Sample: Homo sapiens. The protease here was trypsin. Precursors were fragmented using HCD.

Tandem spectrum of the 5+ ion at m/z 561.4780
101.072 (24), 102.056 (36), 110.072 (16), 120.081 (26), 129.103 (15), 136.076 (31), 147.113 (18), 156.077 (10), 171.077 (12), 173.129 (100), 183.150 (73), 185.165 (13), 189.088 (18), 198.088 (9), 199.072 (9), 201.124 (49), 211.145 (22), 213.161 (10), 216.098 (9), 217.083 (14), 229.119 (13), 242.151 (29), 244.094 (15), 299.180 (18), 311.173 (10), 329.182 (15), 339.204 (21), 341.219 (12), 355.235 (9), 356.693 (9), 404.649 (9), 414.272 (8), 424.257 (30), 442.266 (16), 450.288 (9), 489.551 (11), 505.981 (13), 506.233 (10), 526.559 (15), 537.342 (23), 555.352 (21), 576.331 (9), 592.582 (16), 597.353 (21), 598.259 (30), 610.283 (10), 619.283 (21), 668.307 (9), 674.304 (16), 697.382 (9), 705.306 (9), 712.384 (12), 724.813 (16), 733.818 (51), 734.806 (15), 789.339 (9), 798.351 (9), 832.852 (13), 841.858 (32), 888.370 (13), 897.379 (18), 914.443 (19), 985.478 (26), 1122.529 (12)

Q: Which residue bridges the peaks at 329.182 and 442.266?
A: The gap amounts to 113.084; the matching residue is leucine or isoleucine (L/I) at residue mass 113.084.

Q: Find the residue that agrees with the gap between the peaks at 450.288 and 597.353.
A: The match is phenylalanine (F): gap 147.065, residue mass 147.068.

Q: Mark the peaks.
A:
  147.113 y1
  450.288 y3
  597.353 y4
  299.180 y4^2+
  712.384 y5
  356.693 y5^2+
  914.443 y7
  985.478 y8
  1122.529 y9
  619.283 y10^2+
  705.306 y12^2+
  733.818 y13^2+
  489.551 y13^3+
  798.351 y14^2+
  841.858 y15^2+
  674.304 y18^3+
  201.124 b2
  329.182 b4
  442.266 b5
  555.352 b6
  129.103 y1-H2O
  610.283 y10-H2O^2+
  724.813 y13-H2O^2+
  789.339 y14-H2O^2+
  832.852 y15-H2O^2+
  897.379 y16-NH3^2+
  311.173 b4-H2O
  424.257 b5-H2O
  537.342 b6-H2O
  173.129 a2
  414.272 a5
  183.150 internal PI-CO
  185.165 internal IV-CO
  189.088 internal SE-CO
  198.088 internal QS-H2O
  199.072 internal SE-H2O
  211.145 internal PI
  213.161 internal IV
  216.098 internal QS
  217.083 internal SE
  229.119 internal VE
  242.151 internal IQ
  244.094 internal EGG
  339.204 internal PIQ
  341.219 internal VAGI
  355.235 internal AGII
  101.072 immonium Q
  102.056 immonium E
  110.072 immonium H
  120.081 immonium F

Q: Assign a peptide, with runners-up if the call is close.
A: TVAGIIVEPIQSEGGDN(deam)HASDDFFRK
P(correct): 99%

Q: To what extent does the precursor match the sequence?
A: A theoretical m/z of 561.4765 puts the error at +2.7 ppm.

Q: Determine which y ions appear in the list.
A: y1, y3, y4, y5, y7, y8, y9, y10, y12, y13, y14, y15 and y18.